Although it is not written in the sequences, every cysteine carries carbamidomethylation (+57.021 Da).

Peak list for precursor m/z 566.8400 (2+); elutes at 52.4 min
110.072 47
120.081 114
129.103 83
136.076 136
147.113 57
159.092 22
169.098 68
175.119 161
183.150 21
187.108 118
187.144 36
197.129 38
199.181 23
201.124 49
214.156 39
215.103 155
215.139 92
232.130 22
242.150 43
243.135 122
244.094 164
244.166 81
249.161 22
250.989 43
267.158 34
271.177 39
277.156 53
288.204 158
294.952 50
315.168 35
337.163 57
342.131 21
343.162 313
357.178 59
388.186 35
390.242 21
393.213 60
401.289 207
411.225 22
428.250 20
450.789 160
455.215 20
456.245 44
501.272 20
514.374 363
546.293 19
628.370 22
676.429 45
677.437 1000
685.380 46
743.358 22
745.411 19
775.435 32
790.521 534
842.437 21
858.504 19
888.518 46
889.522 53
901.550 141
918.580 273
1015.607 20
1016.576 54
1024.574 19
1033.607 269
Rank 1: VDQLYLIIR
How sure: 0.99
Other candidates: -
Mods: none
Chemical formula: C53H89N13O14
Calculated monoisotopic mass: 1131.6652 Da
Error: +0.2 ppm
Bond coverage: 8 of 8
Taxon: Homo sapiens
Residues the ladder does not order: none
Fragment ions: 677.437 -> y5, 790.521 -> y6, 514.374 -> y4, 343.162 -> b3, 918.580 -> y7, 1033.607 -> y8, 401.289 -> y3, 244.094 -> internal-DQ, 175.119 -> y1, 288.204 -> y2, 215.103 -> b2, 901.550 -> y7-NH3, 136.076 -> imm. Y, 187.108 -> a2, 357.178 -> internal-DQL, 1016.576 -> y8-NH3, 277.156 -> internal-LY, 456.245 -> b4, 242.150 -> internal-QL, 214.156 -> internal-QL-CO, 271.177 -> y2-NH3, 315.168 -> a3, 249.161 -> internal-LY-CO, 390.242 -> internal-LYL, 428.250 -> a4

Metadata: The sample is from Homo sapiens. Fragmented using HCD.